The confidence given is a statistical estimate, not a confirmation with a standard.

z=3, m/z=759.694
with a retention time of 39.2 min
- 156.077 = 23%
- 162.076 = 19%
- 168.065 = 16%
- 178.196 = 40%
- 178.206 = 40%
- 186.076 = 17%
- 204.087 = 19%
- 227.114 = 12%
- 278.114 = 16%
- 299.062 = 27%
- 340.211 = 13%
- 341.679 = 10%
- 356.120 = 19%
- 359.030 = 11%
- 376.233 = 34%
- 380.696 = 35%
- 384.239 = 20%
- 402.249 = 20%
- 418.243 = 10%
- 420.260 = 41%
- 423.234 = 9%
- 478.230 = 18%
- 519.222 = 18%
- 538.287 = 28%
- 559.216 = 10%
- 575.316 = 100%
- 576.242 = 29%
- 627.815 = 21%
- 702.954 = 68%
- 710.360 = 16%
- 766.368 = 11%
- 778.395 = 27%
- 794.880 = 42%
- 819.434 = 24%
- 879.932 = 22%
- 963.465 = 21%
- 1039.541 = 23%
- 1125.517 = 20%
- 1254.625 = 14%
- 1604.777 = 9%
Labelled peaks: 156.08 [y1] | 227.11 [y2] | 423.23 [y4] | 819.43 [y8] | 1254.63 [y12] | 627.82 [y12^2+] | 766.37 [y15^2+] | 794.88 [y16^2+] | 879.93 [y18^2+] | 519.22 [b4] | 576.24 [b5] | 559.22 [b5-NH3] | 278.11 [internal GGY]
Putative IDs:
- [+42.0106]-AYNQGLGGGYPNSHPTPTPVAH, probability 90%
Elemental formula: C101H145N29O32
Matched intensity: 26%
Bonds covered: 9 of 21
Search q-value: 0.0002
Protein's organism: Physcomitrium patens
Precursor neutral mass: 2276.060 Da
Stretches of unproven order: A1-Q4, G8-Y10, P11-H14, P15-T18, P19-V20

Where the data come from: The sample comes from Physcomitrium patens. Sample details: material: gametophore; extract: endogenous peptides. The experiment did not involve protease digestion of the sample. Precursors were fragmented using HCD; instrument: Q Exactive HF.